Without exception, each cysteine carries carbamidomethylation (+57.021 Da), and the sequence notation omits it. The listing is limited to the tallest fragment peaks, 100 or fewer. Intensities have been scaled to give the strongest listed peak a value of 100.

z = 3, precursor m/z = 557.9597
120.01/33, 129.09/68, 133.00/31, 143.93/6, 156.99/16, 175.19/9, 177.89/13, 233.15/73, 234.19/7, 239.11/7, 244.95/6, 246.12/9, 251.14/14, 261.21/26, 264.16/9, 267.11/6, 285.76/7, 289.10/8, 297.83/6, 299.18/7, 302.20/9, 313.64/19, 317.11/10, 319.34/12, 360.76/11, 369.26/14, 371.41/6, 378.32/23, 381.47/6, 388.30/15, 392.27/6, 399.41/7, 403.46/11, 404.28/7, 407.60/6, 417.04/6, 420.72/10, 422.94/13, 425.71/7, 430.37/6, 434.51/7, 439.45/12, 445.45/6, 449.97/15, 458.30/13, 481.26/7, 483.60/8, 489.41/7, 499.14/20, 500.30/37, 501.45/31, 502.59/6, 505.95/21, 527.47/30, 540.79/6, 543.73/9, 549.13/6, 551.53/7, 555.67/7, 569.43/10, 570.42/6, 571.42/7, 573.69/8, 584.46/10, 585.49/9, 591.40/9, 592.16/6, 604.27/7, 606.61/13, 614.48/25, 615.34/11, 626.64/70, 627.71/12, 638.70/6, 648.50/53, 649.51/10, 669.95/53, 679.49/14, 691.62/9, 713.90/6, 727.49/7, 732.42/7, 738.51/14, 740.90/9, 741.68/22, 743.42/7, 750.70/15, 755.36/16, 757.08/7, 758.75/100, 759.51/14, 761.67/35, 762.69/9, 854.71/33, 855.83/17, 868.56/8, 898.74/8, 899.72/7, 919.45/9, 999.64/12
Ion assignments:
mz,ion
758.75,y13^2
129.09,a2
648.50,y6
500.30,y9^2
761.67,y7
120.01,imm(F)
501.45,y5
614.48,y11^2
388.30,y4
449.97,y8^2
999.64,y9
649.51,y6 iso1
175.19,y1
762.69,y7 iso1
246.12,y2
898.74,y8
502.59,y5 iso1
713.90,b13^2
381.47,y7^2
Hits:
1. GVCQDLTHIFLAAAR	99%
Modified residues: only the fixed ones
Monoisotopic mass: 1670.8563 Da
Bond coverage: 10 of 14
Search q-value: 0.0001
Neutral mass: 1670.857 Da

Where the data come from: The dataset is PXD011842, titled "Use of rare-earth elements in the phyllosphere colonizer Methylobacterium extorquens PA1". Sample: Methylorubrum extorquens PA1. Sample conditions: strain: PA1; material: bacterial cells. Peptides were produced with trypsin as the protease. Data were collected with HCD fragmentation on Orbitrap Fusion. Fragments were measured at unit resolution, so match them within 0.5 m/z.